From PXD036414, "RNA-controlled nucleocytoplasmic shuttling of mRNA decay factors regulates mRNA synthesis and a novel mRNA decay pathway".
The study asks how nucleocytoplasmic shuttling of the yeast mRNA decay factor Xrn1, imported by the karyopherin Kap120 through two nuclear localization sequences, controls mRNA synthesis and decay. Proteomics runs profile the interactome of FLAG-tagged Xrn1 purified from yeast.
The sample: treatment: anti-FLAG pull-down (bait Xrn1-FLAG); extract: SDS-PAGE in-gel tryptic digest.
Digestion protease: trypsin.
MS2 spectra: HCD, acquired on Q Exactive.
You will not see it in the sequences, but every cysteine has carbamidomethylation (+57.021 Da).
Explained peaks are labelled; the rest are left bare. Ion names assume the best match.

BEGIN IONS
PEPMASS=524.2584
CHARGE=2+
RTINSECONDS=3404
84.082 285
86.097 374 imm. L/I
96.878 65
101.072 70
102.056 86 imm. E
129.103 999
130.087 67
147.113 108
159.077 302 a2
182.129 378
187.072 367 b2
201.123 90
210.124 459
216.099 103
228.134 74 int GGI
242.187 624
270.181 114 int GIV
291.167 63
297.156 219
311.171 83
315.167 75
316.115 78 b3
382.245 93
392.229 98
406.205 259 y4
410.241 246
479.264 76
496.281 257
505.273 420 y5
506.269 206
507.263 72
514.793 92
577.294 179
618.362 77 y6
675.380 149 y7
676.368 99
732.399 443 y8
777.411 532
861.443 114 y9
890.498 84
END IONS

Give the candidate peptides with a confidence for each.
- DAEGGIVSSGR - 99%

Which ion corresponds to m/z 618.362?
The signal at m/z 618.362 is annotated y6: the last 6 residues (IVSSGR), charge 1+.